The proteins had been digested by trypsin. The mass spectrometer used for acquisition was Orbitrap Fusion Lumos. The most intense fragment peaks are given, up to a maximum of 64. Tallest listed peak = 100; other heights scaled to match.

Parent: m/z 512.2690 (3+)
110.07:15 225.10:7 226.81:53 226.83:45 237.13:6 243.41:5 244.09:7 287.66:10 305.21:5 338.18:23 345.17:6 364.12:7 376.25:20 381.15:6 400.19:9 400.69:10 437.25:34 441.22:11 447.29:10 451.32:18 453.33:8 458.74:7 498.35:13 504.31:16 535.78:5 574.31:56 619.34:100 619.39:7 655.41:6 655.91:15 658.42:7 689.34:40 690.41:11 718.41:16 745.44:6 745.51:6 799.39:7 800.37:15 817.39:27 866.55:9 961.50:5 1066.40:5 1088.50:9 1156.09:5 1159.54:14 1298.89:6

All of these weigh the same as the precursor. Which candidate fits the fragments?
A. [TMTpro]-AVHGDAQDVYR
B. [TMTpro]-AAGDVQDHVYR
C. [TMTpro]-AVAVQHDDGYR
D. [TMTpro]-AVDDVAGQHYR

Answer: B

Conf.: secure
Identified fragments: 338.18 -> y2+ | 437.25 -> y3+ | 574.31 -> y4+ | 287.66 -> y4++ | 689.34 -> y5+ | 345.17 -> y5++ | 817.39 -> y6+ | 458.74 -> y7++ | 1088.50 -> y9+ | 1159.54 -> y10+ | 376.25 -> b1+ | 447.29 -> b2+ | 504.31 -> b3+ | 619.34 -> b4+ | 718.41 -> b5+ | 961.50 -> b7+ | 799.39 -> y6-H2O+ | 800.37 -> y6-NH3+ | 400.19 -> y6-H2O++ | 400.69 -> y6-NH3++ | 690.41 -> a5+ | 237.13 -> int. HV | 244.09 -> int. QD | 110.07 -> immonium H | 305.21 -> tag ion